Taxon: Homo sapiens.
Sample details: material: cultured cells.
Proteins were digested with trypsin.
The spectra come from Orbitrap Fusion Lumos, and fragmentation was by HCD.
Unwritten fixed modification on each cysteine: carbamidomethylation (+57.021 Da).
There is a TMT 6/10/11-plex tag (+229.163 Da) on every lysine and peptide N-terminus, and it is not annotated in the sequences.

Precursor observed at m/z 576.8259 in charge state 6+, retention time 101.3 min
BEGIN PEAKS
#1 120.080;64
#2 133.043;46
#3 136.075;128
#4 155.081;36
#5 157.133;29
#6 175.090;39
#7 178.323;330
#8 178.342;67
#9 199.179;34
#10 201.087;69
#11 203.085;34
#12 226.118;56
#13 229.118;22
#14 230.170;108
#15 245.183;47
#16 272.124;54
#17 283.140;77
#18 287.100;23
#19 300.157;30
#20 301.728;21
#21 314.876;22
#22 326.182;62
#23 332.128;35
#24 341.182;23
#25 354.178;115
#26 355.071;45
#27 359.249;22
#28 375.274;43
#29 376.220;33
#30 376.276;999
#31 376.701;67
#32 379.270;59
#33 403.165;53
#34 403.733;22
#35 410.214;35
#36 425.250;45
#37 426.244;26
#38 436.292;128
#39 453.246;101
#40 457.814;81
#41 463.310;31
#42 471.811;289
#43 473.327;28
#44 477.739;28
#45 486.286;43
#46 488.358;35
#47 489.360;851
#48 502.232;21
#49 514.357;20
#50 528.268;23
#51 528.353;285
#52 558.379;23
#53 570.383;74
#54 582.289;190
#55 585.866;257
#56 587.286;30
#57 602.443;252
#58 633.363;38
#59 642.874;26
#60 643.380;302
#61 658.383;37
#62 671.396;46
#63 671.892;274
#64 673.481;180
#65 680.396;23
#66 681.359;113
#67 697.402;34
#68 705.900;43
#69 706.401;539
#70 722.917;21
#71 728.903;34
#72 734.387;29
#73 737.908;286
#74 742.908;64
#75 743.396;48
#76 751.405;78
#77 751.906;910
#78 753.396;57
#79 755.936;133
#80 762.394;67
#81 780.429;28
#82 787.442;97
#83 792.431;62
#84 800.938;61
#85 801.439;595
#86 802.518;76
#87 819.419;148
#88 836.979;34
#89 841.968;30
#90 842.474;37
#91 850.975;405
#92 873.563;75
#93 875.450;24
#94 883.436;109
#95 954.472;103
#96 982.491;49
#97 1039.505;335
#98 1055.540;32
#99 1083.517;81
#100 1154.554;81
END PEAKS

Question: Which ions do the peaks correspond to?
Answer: 133.043 = immonium C(cam) | 155.081 = int. PG | 175.090 = int. AM-CO | 201.087 = int. AE | 203.085 = int. AM | 226.118 = int. PGA | 229.118 = int. ID | 230.170 = whole tag | 245.183 = y2++ | 272.124 = int. AEA | 283.140 = int. PGAG | 300.157 = int. AID | 301.728 = y3++ | 332.128 = int. MAE | 354.178 = int. PGAGA | 359.249 = y1-NH3 | 376.276 = y1 | 379.270 = b3++ | 403.165 = int. AMAE | 436.292 = b4++ | 453.246 = int. PGAGAV | 471.811 = b5++ | 489.360 = y2 | 528.353 = b6++ | 585.866 = b7++ | 602.443 = y3 | 643.380 = b8++ | 671.892 = b9++ | 673.481 = y4 | 743.396 = b10-NH3++ | 751.906 = b10++ | 792.431 = b11-H2O++ | 801.439 = b11++ | 802.518 = y5 | 841.968 = b12-H2O++ | 842.474 = b12-H2O++ iso1 | 850.975 = b12++ | 873.563 = y6

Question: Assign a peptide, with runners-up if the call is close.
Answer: AVKNAIDDGCVVPGAGAVEVAMAEALIK
Match confidence: 99%

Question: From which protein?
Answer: T-complex protein 1 subunit zeta (CCT6A, P40227), residues 397 to 424.

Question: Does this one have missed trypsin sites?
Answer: n = 1; after K3.

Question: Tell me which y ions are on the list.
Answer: y1, y2, y3, y4, y5 and y6.

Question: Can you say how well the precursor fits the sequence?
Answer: Error -0.5 ppm vs. calculated m/z 576.8262.